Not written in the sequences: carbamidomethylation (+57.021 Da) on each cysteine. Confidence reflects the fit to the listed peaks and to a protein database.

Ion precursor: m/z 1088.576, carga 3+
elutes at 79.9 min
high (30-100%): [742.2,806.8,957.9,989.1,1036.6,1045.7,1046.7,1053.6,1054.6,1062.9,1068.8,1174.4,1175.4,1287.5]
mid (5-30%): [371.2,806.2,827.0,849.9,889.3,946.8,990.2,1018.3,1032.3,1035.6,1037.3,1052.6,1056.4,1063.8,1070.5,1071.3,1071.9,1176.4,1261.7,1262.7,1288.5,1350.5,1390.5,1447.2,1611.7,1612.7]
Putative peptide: SVFKPFIFEVGVSQSPQVLSPTFGAQDPVR (fairly high, 90%)
Modified residues: none; Cleavages seen: 9 of 29; Precursor neutral mass: 3262.706 Da; Stretches of unproven order: S1-V10, G11-V12, S13-Q14, P16-V18, S20-T22, G24-D27, P28-R30
Ion assignments:
- 1174.4: y11
- 1175.4: y11 13C
- 1045.7: b19 2+
- 1036.6: b19-H2O 2+
- 806.8: y15 2+
- 742.2: y7
- 957.9: y18 2+
- 1287.5: y12
- 989.1: b18 2+
- 1288.5: y12 13C
- 889.3: y8
- 371.2: y3
- 1611.7: y15
- 1035.6: y20 2+
- 827.0: b15 2+
- 1612.7: y15 13C
- 849.9: y16 2+
- 1350.5: b12
- 1261.7: b23 2+
- 1447.2: b27 2+

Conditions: Experimental condition: material: liver. Digest: trypsin. The experiment used CID for fragmentation. The fragment scans are low resolution (about ±0.5 m/z).